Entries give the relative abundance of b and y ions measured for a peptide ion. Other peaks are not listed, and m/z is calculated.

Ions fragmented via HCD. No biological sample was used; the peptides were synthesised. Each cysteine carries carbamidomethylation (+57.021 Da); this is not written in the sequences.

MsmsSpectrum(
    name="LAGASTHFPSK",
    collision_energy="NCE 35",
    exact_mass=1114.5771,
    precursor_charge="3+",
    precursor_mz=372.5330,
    mass=[147.1128,185.1284,234.1448,242.1499,308.1661,313.1870,331.1976,358.6899,393.2007,402.2060,437.7245,466.2352,478.2660,485.2431,501.7538,615.3250,716.3726,803.4046,931.4632],
    rel=[62,28,37,5,54,9,96,6,6,20,12,35,54,100,6,30,16,24,7],
    ann=["y(1)","b(2)","y(2)","b(3)","y(5) 2+","b(4)","y(3)","y(6) 2+","b(8) 2+","y(7) 2+","y(8) 2+","y(9) 2+","y(4)","b(10) 2+","y(10) 2+","y(5)","y(6)","y(7)","y(9)"]
)

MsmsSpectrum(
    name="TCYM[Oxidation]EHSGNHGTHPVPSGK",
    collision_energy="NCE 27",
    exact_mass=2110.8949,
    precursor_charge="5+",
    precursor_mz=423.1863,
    mass=[147.1128,194.6132,204.1343,262.0856,291.1663,292.6738,388.2191,440.2378,471.2324,510.1946,514.2466,563.2584,584.3402,637.8154,645.7349,696.2588,764.7883],
    rel=[4,16,14,16,17,15,100,3,6,12,4,4,8,5,3,3,3],
    ann=["y(1)","y(4) 2+","y(2)","b(2)","y(3)","y(6) 2+","y(4)","y(9) 2+","y(14) 3+","b(13) 3+","y(15) 3+","y(16) 3+","y(6)","y(13) 2+","b(11) 2+","b(12) 2+","b(13) 2+"]
)

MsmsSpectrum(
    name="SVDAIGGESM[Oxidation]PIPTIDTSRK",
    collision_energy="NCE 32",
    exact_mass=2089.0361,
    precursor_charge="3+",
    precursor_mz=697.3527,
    mass=[147.1128,187.1077,302.1347,373.1718,459.2562,486.2558,491.2936,606.3206,774.3903,802.9011,859.4431,917.5051,952.4751,1127.6418],
    rel=[21,25,43,39,8,6,8,7,17,41,7,100,9,48],
    ann=["y(1)","b(2)","b(3)","b(4)","y(8) 2+","b(5)","y(4)","y(5)","y(14) 2+","y(15) 2+","y(16) 2+","y(8)","y(18) 2+","y(10)"]
)

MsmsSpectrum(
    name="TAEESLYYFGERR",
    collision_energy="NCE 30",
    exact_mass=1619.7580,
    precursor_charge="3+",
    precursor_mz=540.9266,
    mass=[173.0921,175.1190,302.1347,331.2201,414.2116,495.7432,552.2853,595.8013,660.3226,664.3525,724.8439,760.3624],
    rel=[33,10,4,4,6,10,7,27,41,2,100,24],
    ann=["b(2)","y(1)","b(3)","y(2)","y(6) 2+","y(7) 2+","y(8) 2+","y(9) 2+","y(10) 2+","y(5)","y(11) 2+","y(12) 2+"]
)

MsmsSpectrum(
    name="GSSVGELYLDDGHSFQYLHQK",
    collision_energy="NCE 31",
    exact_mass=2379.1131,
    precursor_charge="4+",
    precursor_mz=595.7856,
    mass=[145.0608,147.1128,232.0928,275.1714,331.1612,412.2303,482.2560,525.3143,525.7720,529.9232,594.3015,621.9724,622.8122,630.3093,680.3256,688.3777,737.8391,794.3812,816.4363,875.9128,932.4548,963.5047,1025.4869,1050.5367,1187.5956,1244.6171,1474.6710],
    rel=[12,25,5,15,4,26,3,10,3,3,14,3,16,4,30,21,84,100,8,77,28,11,19,16,3,3,3],
    ann=["b(2)","y(1)","b(3)","y(2)","b(4)","y(3)","y(7) 2+","y(4)","y(8) 2+","y(13) 3+","y(9) 2+","y(15) 3+","y(10) 2+","b(7)","y(11) 2+","y(5)","y(12) 2+","y(13) 2+","y(6)","y(14) 2+","y(15) 2+","y(7)","y(17) 2+","y(8)","y(9)","y(10)","y(12)"]
)

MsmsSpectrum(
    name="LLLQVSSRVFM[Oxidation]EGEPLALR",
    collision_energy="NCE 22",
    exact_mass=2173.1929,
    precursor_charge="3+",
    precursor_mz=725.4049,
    mass=[175.1190,227.1754,285.1921,288.2030,340.2595,359.2401,449.2794,468.3181,472.3242,498.8137,516.2631,569.3770,572.3478,589.7974,639.3315,645.8655,698.4196,710.3868,717.3821,738.8976,755.4410,760.8981,803.4189,804.4141,853.9484,884.4836,897.5516,908.4873,917.9777,944.0059,974.5197,996.6201,1031.0616,1031.5190,1143.6885,1178.5874,1605.8304],
    rel=[6,55,25,5,19,3,6,17,2,7,10,89,6,11,2,14,13,23,8,26,19,16,67,100,68,11,3,3,54,3,56,10,3,8,7,4,3],
    ann=["y(1)","b(2)","y(5) 2+","y(2)","b(3)","y(3)","b(8) 2+","b(4)","y(4)","b(9) 2+","y(9) 2+","y(5)","b(10) 2+","y(10) 2+","y(11) 2+","b(11) 2+","y(6)","b(12) 2+","y(12) 2+","b(13) 2+","y(7)","y(13) 2+","b(14) 2+","y(14) 2+","y(15) 2+","y(8)","b(8)","b(16) 2+","y(16) 2+","b(17) 2+","y(17) 2+","b(9)","y(18) 2+","y(9)","b(10)","y(10)","b(14)"]
)

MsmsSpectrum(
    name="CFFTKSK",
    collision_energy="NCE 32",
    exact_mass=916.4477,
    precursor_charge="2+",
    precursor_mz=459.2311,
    mass=[147.1128,234.1448,308.1064,362.2398,463.2875,610.3559,757.4243],
    rel=[76,35,28,20,50,100,25],
    ann=["y(1)","y(2)","b(2)","y(3)","y(4)","y(5)","y(6)"]
)

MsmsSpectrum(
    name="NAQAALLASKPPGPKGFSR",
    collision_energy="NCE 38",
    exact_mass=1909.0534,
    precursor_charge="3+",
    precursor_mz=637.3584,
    mass=[175.1190,186.0873,314.1459,346.1979,385.1830,423.2350,456.2201,466.2408,471.7614,535.8089,579.3250,614.8435,671.3855,727.9276,748.4100,763.4461,798.9647,845.4628,942.5156,1157.6426,1228.6797],
    rel=[24,18,27,4,8,15,6,4,70,5,4,19,9,6,6,4,5,28,100,5,7],
    ann=["y(1)","b(2)","b(3)","y(6) 2+","b(4)","y(8) 2+","b(5)","y(4)","y(9) 2+","y(10) 2+","y(11) 2+","y(12) 2+","y(13) 2+","y(14) 2+","y(7)","y(15) 2+","y(16) 2+","y(8)","y(9)","y(11)","y(12)"]
)

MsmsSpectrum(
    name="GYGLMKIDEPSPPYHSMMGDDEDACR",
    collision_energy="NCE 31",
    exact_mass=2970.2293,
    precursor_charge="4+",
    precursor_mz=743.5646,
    mass=[175.1190,221.0921,278.1135,335.1496,391.1976,406.1867,521.2137,522.2381,594.2289,650.2562,655.5906,712.2554,763.4171,765.2832,793.7870,817.6816,842.3134,878.4440,880.3101,890.8398,917.7221,934.3558,937.3316,982.8822,1007.4866,1068.3721,1104.9170,1161.4590,1191.5714,1199.4126,1226.0187,1286.4446,1423.5035,1586.5669],
    rel=[7,19,21,3,6,24,19,7,6,13,6,10,6,14,3,6,14,9,5,100,9,11,20,11,29,10,4,5,6,6,2,13,3,2],
    ann=["y(1)","b(2)","b(3)","y(2)","b(4)","y(3)","y(4)","b(5)","y(15) 3+","y(5)","y(17) 3+","y(12) 2+","b(7)","y(6)","y(13) 2+","b(22) 3+","y(14) 2+","b(8)","y(7)","y(15) 2+","y(24) 3+","y(16) 2+","y(8)","y(17) 2+","b(9)","y(9)","y(19) 2+","y(20) 2+","b(11)","y(10)","b(22) 2+","y(11)","y(12)","y(13)"]
)

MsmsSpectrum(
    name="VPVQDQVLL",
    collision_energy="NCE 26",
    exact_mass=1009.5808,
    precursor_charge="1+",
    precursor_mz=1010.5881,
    mass=[197.1284,296.1969,424.2554,539.2824,667.3409,715.3985,766.4094,879.4935,911.5197],
    rel=[5,2,10,17,56,6,100,61,8],
    ann=["b(2)","b(3)","b(4)","b(5)","b(6)","y(6)","b(7)","b(8)","y(8)"]
)

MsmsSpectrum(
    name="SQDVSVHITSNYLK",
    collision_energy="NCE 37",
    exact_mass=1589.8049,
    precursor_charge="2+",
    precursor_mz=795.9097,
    mass=[147.1128,216.0979,260.1969,331.1248,423.2602,430.1932,484.2458,488.2665,517.2253,537.3031,581.3168,584.7833,616.2937,624.3351,630.8510,666.3149,725.3828,752.3937,753.3526,838.4669,866.4366,967.4843,975.5258,1054.5164,1074.5942,1161.6262,1168.5593,1260.6947,1331.6227,1375.7216],
    rel=[37,68,26,100,11,9,3,9,8,7,1,1,4,17,1,1,50,4,24,29,17,6,29,4,7,16,16,4,7,5],
    ann=["y(1)","b(2)","y(2)","b(3)","y(3)","b(4)","b(9) 2+","y(8) 2+","b(5)","y(4)","y(10) 2+","b(11) 2+","b(6)","y(5)","y(11) 2+","b(12) 2+","y(6)","y(13) 2+","b(7)","y(7)","b(8)","b(9)","y(8)","b(10)","y(9)","y(10)","b(11)","y(11)","b(12)","y(12)"]
)

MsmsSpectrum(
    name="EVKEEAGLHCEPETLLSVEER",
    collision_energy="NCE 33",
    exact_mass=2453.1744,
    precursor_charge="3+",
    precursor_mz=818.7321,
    mass=[175.1190,229.1183,304.1616,357.2133,433.2041,486.2558,497.2536,532.2725,577.2690,586.8115,615.2985,619.3046,641.7902,686.3356,690.3167,731.3481,732.3887,743.3570,799.8776,845.4727,856.4411,884.9304,920.4489,946.5204,984.9702,993.5000,1049.4915,1075.5630,1113.5389,1153.5306,1172.6157,1282.5732,1301.6583,1461.6890,1598.7479],
    rel=[20,14,31,4,11,11,10,13,9,16,5,73,9,3,4,3,60,9,23,26,5,8,12,34,17,6,21,13,16,3,100,7,21,24,5],
    ann=["y(1)","b(2)","y(2)","b(3)","y(3)","b(4)","b(9) 2+","y(4)","b(10) 2+","y(10) 2+","b(5)","y(5)","b(11) 2+","b(6)","b(12) 2+","y(12) 2+","y(6)","b(7)","y(13) 2+","y(7)","b(8)","y(15) 2+","y(16) 2+","y(8)","y(17) 2+","b(9)","y(18) 2+","y(9)","y(19) 2+","b(10)","y(10)","b(11)","y(11)","y(12)","y(13)"]
)

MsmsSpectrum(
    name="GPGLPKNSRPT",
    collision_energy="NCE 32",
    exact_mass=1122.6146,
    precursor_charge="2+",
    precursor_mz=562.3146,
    mass=[120.0655,155.0815,212.1030,217.1183,325.1870,351.6983,373.2194,400.2247,454.2591,456.7667,460.2514,485.2774,502.7854,533.8038,574.2944,702.3893,799.4421,907.5108,912.5261,969.5476],
    rel=[1,6,33,3,8,1,1,17,3,3,2,2,1,6,8,5,100,2,2,8],
    ann=["y(1)","b(2)","b(3)","y(2)","b(4)","y(6) 2+","y(3)","y(7) 2+","b(9) 2+","y(8) 2+","y(4)","y(9) 2+","b(10) 2+","y(10) 2+","y(5)","y(6)","y(7)","b(9)","y(8)","y(9)"]
)